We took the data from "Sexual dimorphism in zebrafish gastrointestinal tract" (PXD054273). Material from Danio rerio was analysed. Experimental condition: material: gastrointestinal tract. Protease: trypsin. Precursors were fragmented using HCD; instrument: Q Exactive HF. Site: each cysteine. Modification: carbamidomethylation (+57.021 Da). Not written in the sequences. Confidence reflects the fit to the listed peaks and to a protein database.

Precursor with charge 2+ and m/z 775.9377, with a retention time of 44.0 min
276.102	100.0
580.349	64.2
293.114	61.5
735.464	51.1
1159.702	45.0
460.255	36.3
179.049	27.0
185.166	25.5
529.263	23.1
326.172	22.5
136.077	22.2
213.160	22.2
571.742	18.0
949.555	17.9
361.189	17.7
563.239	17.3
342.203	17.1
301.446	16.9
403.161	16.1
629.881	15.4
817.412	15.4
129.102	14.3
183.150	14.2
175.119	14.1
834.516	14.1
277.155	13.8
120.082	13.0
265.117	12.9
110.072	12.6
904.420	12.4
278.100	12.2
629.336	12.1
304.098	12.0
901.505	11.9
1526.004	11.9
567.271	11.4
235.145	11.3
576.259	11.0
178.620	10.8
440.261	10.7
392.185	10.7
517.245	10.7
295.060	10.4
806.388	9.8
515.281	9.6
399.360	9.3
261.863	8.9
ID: YEVPIDVPVVHKR (99%)
PTMs: none
Matched intensity: 38%
Cleavages seen: 6 of 12
Annotation:
580.349 → y10^2+
293.114 → b2
735.464 → y6
1159.702 → y10
326.172 → EVP internal
136.077 → immonium Y
949.555 → y8
629.881 → y11^2+
175.119 → y1
834.516 → y7
265.117 → a2
110.072 → immonium H
392.185 → b3